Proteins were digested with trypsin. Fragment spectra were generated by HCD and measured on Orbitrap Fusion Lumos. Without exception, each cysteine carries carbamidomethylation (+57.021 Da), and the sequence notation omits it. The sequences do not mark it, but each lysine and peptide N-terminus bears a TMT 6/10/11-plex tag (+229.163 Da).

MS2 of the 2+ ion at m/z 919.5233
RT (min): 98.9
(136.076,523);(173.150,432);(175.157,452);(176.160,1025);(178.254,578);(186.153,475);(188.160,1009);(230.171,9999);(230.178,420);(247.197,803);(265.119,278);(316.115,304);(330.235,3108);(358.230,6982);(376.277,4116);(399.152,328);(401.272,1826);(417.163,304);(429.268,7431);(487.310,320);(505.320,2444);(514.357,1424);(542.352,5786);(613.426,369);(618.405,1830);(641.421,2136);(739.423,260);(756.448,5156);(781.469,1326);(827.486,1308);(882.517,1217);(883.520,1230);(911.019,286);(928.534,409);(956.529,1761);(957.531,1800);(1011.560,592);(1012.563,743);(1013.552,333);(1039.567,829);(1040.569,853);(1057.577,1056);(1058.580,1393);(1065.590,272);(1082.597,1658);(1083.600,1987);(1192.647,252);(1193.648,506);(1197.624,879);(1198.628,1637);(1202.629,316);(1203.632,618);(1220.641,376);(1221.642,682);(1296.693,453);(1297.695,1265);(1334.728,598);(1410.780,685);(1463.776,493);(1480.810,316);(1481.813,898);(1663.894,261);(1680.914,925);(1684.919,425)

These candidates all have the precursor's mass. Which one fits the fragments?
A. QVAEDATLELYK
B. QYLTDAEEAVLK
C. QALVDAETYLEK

C, sequence QALVDAETYLEK. b and y ions matched to peaks: 5 for A, 3 for B and 19 for C.

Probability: 99%
Matched peaks:
* 136.076 = imm Y
* 230.171 = intact tag
* 265.119 = int TY
* 316.115 = int DAE
* 330.235 = a1
* 358.230 = b1
* 376.277 = y1
* 401.272 = a2
* 417.163 = int DAET
* 429.268 = b2
* 487.310 = y2-H2O
* 505.320 = y2
* 514.357 = a3
* 542.352 = b3
* 613.426 = a4
* 618.405 = y3
* 641.421 = b4
* 739.423 = b5-NH3
* 756.448 = b5
* 781.469 = y4
* 827.486 = b6
* 882.517 = y5
* 883.520 = y5 iso1
* 928.534 = a7
* 956.529 = b7
* 957.531 = b7 iso1
* 1011.560 = y6
* 1012.563 = y6 iso1
* 1039.567 = b8-H2O
* 1040.569 = b8-H2O iso1
* 1057.577 = b8
* 1058.580 = b8 iso1
* 1082.597 = y7
* 1083.600 = y7 iso1
* 1192.647 = a9
* 1197.624 = y8
* 1202.629 = b9-H2O
* 1220.641 = b9
* 1296.693 = y9
* 1480.810 = y11